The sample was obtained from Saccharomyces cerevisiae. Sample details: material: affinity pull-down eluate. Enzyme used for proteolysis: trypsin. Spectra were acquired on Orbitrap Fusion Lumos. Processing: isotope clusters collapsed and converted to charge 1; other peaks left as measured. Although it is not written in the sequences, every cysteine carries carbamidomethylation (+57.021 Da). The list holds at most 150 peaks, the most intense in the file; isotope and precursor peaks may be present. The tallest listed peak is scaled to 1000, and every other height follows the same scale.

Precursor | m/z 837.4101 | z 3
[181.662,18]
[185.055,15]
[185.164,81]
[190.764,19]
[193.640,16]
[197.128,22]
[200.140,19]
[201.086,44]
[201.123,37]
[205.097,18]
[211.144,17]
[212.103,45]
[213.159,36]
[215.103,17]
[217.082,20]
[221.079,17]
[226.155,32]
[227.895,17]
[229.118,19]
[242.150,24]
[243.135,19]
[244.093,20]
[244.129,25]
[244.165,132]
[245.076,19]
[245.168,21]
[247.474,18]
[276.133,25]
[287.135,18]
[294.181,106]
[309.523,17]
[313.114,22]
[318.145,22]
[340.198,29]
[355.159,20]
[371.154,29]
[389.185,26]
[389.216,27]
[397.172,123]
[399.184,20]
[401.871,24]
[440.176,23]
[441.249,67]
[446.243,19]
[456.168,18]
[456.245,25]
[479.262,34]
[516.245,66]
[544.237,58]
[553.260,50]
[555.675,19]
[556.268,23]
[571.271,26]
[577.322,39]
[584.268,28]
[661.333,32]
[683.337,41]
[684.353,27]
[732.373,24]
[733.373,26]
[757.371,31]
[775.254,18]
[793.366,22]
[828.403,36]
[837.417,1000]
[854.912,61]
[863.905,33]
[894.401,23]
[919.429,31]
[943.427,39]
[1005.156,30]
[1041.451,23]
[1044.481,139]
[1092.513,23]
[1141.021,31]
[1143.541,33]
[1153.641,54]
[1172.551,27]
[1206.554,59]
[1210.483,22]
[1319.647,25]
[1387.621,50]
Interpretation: VLQDSLQPNKDEVTDAFMNAFK
Probability: 0.99
Elemental formula: C110H172N28O37S; Precursor mass error: -3.0 ppm; Matched intensity: 50%; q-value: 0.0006; Neutral mass: 2509.208 Da
Assignments: a2 = 185.164, b2 = 213.159, y2 = 294.181, internal PNK = 340.198, b4 = 456.245, y4 = 479.262, internal PNKDE = 584.268, internal PNKDEV = 683.337, y6 = 757.371, y7 = 828.403, p^3 = 837.417, y15-H2O^2 = 854.912, y15^2 = 863.905, y16-NH3^2 = 919.429, y8 = 943.427, y9 = 1044.481, y20-NH3^2 = 1141.021, y10 = 1143.541, y12 = 1387.621